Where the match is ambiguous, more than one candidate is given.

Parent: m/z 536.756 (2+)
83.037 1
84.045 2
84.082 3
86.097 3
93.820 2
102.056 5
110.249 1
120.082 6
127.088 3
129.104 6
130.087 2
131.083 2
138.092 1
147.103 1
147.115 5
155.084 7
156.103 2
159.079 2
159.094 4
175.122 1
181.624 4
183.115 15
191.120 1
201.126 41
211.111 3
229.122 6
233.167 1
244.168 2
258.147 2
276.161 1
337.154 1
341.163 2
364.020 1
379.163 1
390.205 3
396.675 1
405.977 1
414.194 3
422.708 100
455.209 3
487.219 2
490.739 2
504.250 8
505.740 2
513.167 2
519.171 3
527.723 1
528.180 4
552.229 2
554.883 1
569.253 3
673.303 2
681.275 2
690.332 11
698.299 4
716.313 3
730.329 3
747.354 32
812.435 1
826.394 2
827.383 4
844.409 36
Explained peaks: {"147.115": "y1", "276.161": "y2", "390.205": "y3", "504.250": "y4", "690.332": "y5", "747.354": "y6", "844.409": "y7", "422.708": "y7^2", "229.122": "b2", "129.104": "y1-18", "130.087": "y1-17", "258.147": "y2-18", "487.219": "y4-17", "673.303": "y5-17", "337.154": "y5-17^2", "730.329": "y6-17", "826.394": "y7-18", "827.383": "y7-17", "414.194": "y7-17^2", "211.111": "b2-18", "102.056": "a1", "201.126": "a2", "127.088": "internal PG-28", "155.084": "internal PG", "455.209": "internal PGWN", "569.253": "internal PGWNN", "698.299": "internal PGWNNE", "84.045": "immonium E-18", "84.082": "immonium K-17", "159.094": "immonium W"}
Sequence: EVPGWNNEK
Confidence: near certain, 99%
Formula: C47H69N13O16 | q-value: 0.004 | Measured neutral mass: 1071.497 Da | Termini: one end was not made by the enzyme

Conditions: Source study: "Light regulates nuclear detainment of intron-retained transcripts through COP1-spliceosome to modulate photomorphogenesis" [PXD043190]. The biological source of the sample is Arabidopsis thaliana. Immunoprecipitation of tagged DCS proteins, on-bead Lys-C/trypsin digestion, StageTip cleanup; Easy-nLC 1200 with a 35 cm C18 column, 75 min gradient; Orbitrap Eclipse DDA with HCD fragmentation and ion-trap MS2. Conditions of this sample: genotype: DCS2 overexpression (YFP tag); treatment: immunoprecipitation bait DCS2 (YFP tag). Digestion was done with trypsin. Fragmentation | HCD.